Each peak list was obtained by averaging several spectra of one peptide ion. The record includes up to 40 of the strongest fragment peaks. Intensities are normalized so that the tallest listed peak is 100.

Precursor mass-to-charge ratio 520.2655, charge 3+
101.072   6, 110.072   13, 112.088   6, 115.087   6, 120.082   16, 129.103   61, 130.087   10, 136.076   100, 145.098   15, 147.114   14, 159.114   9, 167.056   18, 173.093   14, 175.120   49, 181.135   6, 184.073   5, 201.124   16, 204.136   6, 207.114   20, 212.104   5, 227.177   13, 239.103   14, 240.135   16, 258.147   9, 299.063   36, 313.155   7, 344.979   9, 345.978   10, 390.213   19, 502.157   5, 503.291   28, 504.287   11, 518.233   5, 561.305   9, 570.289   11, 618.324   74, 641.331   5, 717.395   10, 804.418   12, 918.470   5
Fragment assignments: 175.120 (y1 +R) | 390.213 (y3 +SQ) | 503.291 (y4 +I) | 618.324 (y5 +D) | 717.395 (y6 +V) | 804.418 (y7 +S) | 918.470 (y8 +N) | 258.147 (b2 +KE) | 570.289 (b5 +PNT) | 641.331 (b6 +A) | 240.135 (b2-H2O) | 313.155 (PNT internal) | 101.072 (imm Q) | 112.088 (imm R-NH3) | 504.287 (y4 M+1)
Peptide matches:
1. KEPNTANSVDISQR: 0.99
PTMs: none
Calculated monoisotopic mass: 1557.7747 Da
Cleavages seen: 9 of 13
Source protein: Flagella synthesis protein FlgN (flgN, P43533)
Protein's organism: Escherichia coli

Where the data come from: The sample was prepared from Escherichia coli. Note that fragmentation was by HCD.